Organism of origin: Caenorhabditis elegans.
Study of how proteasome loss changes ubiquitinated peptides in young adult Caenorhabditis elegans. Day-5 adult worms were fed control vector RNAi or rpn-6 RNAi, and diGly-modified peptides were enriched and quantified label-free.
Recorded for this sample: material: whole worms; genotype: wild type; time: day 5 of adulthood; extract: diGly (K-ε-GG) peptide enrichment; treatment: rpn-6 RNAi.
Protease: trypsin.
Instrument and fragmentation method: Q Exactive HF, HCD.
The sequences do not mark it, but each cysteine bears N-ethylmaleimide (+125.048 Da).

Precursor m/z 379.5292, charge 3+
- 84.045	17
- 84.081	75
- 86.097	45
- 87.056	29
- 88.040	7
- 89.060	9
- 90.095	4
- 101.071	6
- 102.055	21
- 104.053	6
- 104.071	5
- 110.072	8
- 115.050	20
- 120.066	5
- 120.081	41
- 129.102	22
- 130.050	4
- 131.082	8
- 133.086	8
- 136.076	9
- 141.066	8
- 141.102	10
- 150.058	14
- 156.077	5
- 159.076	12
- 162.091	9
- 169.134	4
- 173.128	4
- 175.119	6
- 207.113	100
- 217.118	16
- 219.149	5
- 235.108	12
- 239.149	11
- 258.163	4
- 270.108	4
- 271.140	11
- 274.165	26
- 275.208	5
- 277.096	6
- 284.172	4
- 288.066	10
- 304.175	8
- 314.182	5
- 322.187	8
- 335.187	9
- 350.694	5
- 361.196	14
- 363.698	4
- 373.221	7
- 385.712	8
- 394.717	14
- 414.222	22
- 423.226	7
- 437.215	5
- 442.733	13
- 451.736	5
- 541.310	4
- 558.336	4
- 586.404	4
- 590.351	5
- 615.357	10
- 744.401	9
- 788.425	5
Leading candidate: SFGTEK[GG]RPT
Confidence: 99%
Lower-ranked matches: none in contention
Modified residues: a diglycine remnant of ubiquitin on K6; Formula: C48H77N15O17; Calculated mass: 1135.5622 Da; Matched intensity: 36%; Species: Caenorhabditis elegans; Termini: one end was not made by the enzyme
Annotation:
| m/z | ion |
|---|---|
| 120.066 | y1 |
| 217.118 | y2 |
| 373.221 | y3 |
| 615.357 | y4 |
| 744.401 | y5 |
| 423.226 | y6 2+ |
| 451.736 | y7 2+ |
| 235.108 | b2 |
| 102.055 | y1-H2O |
| 363.698 | y5-H2O 2+ |
| 414.222 | y6-H2O 2+ |
| 442.733 | y7-H2O 2+ |
| 207.113 | a2 |
| 84.045 | Imm-E-H2O |
| 120.081 | Imm-F |